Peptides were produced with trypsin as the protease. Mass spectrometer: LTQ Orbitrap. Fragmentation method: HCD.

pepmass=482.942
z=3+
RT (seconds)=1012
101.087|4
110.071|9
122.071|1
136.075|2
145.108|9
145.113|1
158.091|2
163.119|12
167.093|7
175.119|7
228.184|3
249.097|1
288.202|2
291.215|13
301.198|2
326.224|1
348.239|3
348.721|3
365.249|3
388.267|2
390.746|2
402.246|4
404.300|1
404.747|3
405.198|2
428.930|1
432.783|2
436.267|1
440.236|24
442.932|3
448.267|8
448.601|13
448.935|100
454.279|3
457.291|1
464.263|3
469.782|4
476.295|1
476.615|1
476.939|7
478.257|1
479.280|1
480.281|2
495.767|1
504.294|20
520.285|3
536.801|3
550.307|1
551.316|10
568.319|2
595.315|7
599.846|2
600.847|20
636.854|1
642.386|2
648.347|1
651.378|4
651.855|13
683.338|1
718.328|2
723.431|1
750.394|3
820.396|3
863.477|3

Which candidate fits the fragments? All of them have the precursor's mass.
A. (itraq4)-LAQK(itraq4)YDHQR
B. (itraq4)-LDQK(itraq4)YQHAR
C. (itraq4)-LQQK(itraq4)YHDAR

Option A.

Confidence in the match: near certain
Explained peaks: {"110.071": "immonium H", "136.075": "immonium Y", "145.108": "intact tag", "158.091": "y1-NH3", "175.119": "y1", "365.249": "b4++", "440.236": "y3", "457.291": "b3", "476.939": "prec-H2O+++", "495.767": "y6++", "504.294": "b6++", "595.315": "y8++", "636.854": "b8++", "718.328": "y5"}